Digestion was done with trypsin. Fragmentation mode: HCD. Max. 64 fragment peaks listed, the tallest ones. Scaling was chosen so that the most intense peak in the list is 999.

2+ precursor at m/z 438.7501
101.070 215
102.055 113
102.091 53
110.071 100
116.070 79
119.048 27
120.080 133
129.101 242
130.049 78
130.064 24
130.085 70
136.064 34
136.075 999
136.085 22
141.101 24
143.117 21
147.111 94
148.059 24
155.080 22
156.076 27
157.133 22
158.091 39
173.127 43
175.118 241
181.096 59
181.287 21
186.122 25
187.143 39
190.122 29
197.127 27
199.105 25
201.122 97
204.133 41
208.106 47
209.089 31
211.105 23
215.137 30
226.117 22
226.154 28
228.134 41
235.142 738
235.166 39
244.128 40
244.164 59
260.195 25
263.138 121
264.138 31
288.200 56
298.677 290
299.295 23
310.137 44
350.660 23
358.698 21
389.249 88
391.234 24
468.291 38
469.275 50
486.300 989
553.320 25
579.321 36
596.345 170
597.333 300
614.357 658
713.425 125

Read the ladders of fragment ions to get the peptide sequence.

The precursor appears at m/z 438.7501 with charge 2+; its neutral mass is 875.486 Da.

Reading the y ions from the C-terminus, with water plus a proton (19.018) as the start:
y1 175.118: +156.100 = R
y2 288.200: +113.082 = L/I
y3 389.249: +101.049 = T
y4 486.300: +97.051 = P
y5 614.357: +128.057 = Q
y6 713.425: +99.068 = V
Step from the final y ion to the whole peptide (MH+): 163.07 = Y

The matched peptide is YVQPTLR, calculated mass 875.487 Da. Note that the steps do not separate L from I.

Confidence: firm, 99%
Annotation: 101.070 [immonium Q]; 136.075 [immonium Y]; 158.091 [y1-NH3+]; 175.118 [y1+]; 181.096 [internal-PT-H2O]; 187.143 [internal-TL-CO]; 197.127 [internal-TL-H2O]; 199.105 [internal-PT]; 215.137 [internal-TL]; 226.117 [internal-QP]; 228.134 [internal-VQ]; 235.142 [a2+]; 263.138 [b2+]; 288.200 [y2+]; 298.677 [y5-H2O++]; 389.249 [y3+]; 468.291 [y4-H2O+]; 469.275 [y4-NH3+]; 486.300 [y4+]; 596.345 [y5-H2O+]; 597.333 [y5-NH3+]; 614.357 [y5+]; 713.425 [y6+]